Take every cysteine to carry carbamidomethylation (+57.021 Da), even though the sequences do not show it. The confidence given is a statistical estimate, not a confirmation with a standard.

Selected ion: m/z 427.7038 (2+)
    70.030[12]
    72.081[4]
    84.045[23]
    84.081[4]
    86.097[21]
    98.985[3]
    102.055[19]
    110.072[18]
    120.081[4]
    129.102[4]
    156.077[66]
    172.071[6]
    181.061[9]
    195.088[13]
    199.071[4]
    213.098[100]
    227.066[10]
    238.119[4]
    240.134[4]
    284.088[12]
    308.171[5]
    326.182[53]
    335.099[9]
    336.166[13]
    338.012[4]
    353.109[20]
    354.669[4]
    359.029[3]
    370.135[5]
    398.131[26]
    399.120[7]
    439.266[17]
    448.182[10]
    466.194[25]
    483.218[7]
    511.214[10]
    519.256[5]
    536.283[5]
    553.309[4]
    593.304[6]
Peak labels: 156.077 is y1 +H, 213.098 is y2 +G, 326.182 is y3 +L, 439.266 is y4 +I, 553.309 is y5 +N, 195.088 is y2-H2O, 308.171 is y3-H2O, 536.283 is y5-NH3, 593.304 is y6-NH3, 354.669 is y7-NH3^2, 227.066 is b2-H2O, 284.088 is b3-H2O, 398.131 is b4-H2O, 511.214 is b5-H2O, 102.055 is a1, 172.071 is int. GN, 84.045 is imm E-H2O, 86.097 is imm L/I, 110.072 is imm H
Hits:
- EDGNILGH (99%)
Molecular formula: C35H55N11O14; Mass error: +0.1 ppm; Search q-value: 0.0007; Species: Aequorea victoria; Observed mass: 853.393 Da; Order not shown by the fragments: E1-G3

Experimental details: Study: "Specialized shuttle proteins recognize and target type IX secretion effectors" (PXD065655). Taxonomy: Flavobacterium johnsoniae. Proteolysis: trypsin. Note that the instrument was Q Exactive Plus. Where isotope peaks gave a fragment's charge, it was converted to its singly charged m/z.